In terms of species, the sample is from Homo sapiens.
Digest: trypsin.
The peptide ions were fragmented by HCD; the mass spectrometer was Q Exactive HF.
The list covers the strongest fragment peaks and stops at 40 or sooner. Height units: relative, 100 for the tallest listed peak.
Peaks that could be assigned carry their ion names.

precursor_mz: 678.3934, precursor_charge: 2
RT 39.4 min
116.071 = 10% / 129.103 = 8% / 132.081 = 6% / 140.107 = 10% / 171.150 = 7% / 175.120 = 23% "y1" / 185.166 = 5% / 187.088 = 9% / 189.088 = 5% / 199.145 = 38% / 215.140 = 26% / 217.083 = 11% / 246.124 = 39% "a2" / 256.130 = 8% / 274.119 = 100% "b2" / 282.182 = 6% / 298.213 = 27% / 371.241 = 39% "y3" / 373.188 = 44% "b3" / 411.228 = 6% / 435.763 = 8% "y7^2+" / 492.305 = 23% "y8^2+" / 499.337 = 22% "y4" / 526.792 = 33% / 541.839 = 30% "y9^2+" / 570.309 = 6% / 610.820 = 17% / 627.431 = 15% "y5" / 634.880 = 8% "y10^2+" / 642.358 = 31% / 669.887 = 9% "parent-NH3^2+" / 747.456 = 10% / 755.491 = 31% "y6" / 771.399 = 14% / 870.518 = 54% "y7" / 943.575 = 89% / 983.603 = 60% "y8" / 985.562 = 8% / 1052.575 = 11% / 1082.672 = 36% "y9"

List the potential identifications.
SWVIDQKKPVR
Certainty: confident, 99%
Other candidates: none close